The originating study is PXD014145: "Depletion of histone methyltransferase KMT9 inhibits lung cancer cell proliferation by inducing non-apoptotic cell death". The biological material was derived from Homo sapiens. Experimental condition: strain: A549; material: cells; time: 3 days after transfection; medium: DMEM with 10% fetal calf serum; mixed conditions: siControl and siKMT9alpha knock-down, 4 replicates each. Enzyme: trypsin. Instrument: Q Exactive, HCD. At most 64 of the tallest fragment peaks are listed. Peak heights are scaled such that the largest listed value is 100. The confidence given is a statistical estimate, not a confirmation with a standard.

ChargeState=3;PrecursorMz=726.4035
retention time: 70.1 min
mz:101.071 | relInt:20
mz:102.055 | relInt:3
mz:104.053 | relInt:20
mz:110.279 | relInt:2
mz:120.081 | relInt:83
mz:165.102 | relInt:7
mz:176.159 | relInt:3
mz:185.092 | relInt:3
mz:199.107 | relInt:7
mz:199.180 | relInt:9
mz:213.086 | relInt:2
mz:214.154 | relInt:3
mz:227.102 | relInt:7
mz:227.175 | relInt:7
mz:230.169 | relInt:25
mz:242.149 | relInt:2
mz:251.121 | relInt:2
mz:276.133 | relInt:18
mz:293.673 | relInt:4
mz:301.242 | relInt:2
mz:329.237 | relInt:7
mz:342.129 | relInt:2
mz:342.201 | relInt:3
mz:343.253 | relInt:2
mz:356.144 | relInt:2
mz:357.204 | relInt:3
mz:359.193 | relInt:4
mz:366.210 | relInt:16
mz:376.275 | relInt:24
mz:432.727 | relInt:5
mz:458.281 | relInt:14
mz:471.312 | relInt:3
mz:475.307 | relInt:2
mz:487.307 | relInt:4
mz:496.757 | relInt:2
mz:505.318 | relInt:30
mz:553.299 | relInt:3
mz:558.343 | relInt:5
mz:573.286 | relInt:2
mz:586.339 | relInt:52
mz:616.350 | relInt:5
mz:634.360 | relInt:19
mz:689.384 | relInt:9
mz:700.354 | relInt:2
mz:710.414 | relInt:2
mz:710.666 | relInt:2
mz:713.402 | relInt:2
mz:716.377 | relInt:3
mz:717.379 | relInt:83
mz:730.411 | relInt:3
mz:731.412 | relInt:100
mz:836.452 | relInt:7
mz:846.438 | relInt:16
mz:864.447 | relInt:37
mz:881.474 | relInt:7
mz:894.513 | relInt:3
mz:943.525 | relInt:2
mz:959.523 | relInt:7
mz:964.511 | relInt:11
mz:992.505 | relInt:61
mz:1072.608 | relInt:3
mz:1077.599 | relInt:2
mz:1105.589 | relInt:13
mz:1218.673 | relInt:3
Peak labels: 376.275 y1 | 505.318 y2 | 634.360 y3 | 731.412 y4 | 366.210 y4++ | 846.438 y5 | 959.523 y6 | 1072.608 y7 | 329.237 b1 | 458.281 b2 | 586.339 b3 | 717.379 b4 | 864.447 b5 | 992.505 b6 | 1105.589 b7 | 1218.673 b8 | 487.307 y2-H2O | 616.350 y3-H2O | 713.402 y4-H2O | 357.204 y4-H2O++ | 700.354 b4-NH3 | 301.242 a1 | 558.343 a3 | 689.384 a4 | 836.452 a5 | 964.511 a6 | 1077.599 a7 | 185.092 int. DP-CO | 199.107 int. PE-CO | 199.180 int. IL-CO | 213.086 int. DP | 214.154 int. QI-CO | 227.102 int. PE | 227.175 int. IL | 242.149 int. QI | 276.133 int. FQ | 342.129 int. DPE | 342.201 int. LLD | 356.144 int. PEE | 101.071 imm(Q) | 102.055 imm(E) | 104.053 imm(M) | 120.081 imm(F) | 230.169 cleaved tag
Top candidate: (tmt)-VEQMFQILLDPEEK(tmt) - 99%
Formula: C93[13C]8H163N19[15N]2O29S | Error: +1.4 ppm | Explained intensity: 92% | Bonds covered: 13 of 13 | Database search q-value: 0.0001 | Organism: Homo sapiens | Observed mass: 2176.189 Da